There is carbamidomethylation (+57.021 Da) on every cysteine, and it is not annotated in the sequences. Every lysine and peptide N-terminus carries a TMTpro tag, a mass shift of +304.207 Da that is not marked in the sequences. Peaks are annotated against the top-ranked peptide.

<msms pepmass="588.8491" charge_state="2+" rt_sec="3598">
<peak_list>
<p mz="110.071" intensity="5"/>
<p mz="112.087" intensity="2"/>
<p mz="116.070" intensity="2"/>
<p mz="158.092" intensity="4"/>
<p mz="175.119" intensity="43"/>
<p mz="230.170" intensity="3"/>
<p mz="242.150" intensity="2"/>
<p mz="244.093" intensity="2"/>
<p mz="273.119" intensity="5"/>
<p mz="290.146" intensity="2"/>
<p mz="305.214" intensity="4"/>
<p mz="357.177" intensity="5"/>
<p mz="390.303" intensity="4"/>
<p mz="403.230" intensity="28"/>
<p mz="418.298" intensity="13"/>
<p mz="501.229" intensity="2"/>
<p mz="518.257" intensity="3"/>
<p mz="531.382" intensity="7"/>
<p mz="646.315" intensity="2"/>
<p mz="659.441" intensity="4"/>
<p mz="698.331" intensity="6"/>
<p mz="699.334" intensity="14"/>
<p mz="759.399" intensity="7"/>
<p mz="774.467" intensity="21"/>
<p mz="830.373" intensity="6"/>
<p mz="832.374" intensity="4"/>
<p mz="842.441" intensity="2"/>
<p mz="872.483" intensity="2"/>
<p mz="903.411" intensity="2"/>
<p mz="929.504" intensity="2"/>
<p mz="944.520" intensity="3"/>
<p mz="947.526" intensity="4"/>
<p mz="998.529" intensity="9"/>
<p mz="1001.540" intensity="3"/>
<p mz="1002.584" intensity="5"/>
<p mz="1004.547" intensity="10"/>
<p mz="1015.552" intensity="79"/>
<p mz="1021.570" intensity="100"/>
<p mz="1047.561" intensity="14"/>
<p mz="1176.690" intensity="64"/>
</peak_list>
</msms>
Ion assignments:
175.12  y1 +R
290.15  y2 +D
403.23  y3 +I
518.26  y4 +D
646.32  y5 +Q
759.40  y6 +L
418.30  b1 +I
531.38  b2 +L
659.44  b3 +Q
774.47  b4 +D
1002.58  b6 +ID
158.09  y1-NH3
273.12  y2-NH3
501.23  y4-NH3
390.30  a1
1176.69  parent
357.18  internal-LQD
112.09  immonium R-NH3
305.21  cleaved tag
Suggested sequence: ILQDIDR, firm, 99%
Elemental formula: C45[13C]7H90N12[15N]2O16
Theoretical neutral mass: 1175.6835 Da
Precursor error: +0.1 ppm
Bonds covered: 6 of 6
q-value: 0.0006
Organism: Rattus norvegicus
Precursor neutral mass: 1175.684 Da
Residues the ladder does not order: none

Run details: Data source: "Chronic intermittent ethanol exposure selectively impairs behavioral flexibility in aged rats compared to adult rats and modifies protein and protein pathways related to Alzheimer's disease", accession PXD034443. Sample from Rattus norvegicus. The peptides result from digestion with trypsin. What were the spectra measured on? Q Exactive HF.